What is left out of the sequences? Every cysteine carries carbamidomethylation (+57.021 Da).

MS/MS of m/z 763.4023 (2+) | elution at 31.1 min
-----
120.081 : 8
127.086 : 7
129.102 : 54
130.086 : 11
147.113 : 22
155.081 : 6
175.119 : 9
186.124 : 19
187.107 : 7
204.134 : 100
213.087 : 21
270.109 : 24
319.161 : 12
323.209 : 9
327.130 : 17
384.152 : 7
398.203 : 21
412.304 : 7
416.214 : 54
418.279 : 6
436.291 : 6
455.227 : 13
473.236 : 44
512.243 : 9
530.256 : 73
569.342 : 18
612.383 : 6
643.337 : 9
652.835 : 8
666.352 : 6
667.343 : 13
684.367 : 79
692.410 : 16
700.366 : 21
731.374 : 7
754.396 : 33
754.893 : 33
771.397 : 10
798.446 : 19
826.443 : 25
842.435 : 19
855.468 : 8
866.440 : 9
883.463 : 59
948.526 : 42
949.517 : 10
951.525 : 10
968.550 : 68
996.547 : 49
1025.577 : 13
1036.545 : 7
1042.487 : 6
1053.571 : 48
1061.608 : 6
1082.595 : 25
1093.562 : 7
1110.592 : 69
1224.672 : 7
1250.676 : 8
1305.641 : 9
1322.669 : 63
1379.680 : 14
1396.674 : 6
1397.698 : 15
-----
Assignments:
147.113	y1
204.134	y2
319.161	y3
416.214	y4
473.236	y5
530.256	y6
643.337	y7
700.366	y8
771.397	y9
842.435	y10
569.342	b5
684.367	b6
826.443	b8
883.463	b9
996.547	b10
1053.571	b11
1110.592	b12
1322.669	b14
1379.680	b15
129.102	y1-H2O
130.086	y1-NH3
186.124	y2-H2O
187.107	y2-NH3
398.203	y4-H2O
455.227	y5-H2O
512.243	y6-H2O
666.352	b6-H2O
667.343	b6-NH3
866.440	b9-NH3
1036.545	b11-NH3
1093.562	b12-NH3
1305.641	b14-NH3
652.835	b14-H2O^2
798.446	a8
855.468	a9
968.550	a10
1025.577	a11
1082.595	a12
754.396	precursor-H2O^2
754.893	precursor-NH3^2
127.086	int(GP-CO)
155.081	int(GP)
213.087	int(PD)
270.109	int(GPD)
327.130	int(GGPD)
Putative peptide: RLGIEDAAGLGGPDGK
ID confidence: 0.99
Modifications: none | Chemical formula: C64H108N20O23 | Monoisotopic mass: 1524.7896 Da | Mass error: +0.3 ppm | Explained intensity: 87% | Order taken from the database: R1-E5

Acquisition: Recorded for this sample: run type: standard. Fragmentation used: HCD. The peptides are synthetic standards.